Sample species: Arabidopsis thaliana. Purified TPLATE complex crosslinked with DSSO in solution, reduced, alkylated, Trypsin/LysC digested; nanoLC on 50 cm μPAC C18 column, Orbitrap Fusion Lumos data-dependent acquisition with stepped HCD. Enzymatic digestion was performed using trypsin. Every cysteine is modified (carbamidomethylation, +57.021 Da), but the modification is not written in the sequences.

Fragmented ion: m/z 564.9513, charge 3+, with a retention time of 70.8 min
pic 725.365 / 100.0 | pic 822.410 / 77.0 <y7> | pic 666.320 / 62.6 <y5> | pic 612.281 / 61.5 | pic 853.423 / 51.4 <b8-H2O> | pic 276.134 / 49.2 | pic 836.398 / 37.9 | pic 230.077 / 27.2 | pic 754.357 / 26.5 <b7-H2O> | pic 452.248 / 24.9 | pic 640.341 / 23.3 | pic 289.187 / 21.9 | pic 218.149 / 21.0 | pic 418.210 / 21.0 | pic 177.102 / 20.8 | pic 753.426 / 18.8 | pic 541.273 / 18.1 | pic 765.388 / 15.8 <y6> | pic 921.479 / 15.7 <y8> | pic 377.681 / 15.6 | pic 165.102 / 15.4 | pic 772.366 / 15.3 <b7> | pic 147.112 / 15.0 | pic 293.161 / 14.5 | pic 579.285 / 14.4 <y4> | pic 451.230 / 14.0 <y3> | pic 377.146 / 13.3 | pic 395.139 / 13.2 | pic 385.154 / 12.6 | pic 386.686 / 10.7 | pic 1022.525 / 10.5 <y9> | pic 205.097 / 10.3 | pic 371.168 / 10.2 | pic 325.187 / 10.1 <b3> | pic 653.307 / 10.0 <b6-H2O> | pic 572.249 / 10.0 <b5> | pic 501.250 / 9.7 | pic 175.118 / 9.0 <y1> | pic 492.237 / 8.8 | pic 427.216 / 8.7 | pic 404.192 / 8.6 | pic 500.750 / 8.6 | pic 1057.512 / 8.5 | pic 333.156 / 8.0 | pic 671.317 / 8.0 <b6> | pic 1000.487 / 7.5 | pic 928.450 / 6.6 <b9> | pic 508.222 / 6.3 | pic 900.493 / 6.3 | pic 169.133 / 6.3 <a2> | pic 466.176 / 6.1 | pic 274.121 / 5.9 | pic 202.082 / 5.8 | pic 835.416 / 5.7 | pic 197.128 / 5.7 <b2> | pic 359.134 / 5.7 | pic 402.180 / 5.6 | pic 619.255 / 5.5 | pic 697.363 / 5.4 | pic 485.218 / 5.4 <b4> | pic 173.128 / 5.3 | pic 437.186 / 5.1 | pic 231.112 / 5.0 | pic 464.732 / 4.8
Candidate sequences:
1. PVQCSVTVGVSQFER (prob. 99%)
Modified residues: only the fixed ones
Elemental formula: C72H117N21O24S
Share of listed intensity explained: 34%
Precursor neutral mass: 1691.832 Da
Termini: one end was not made by the enzyme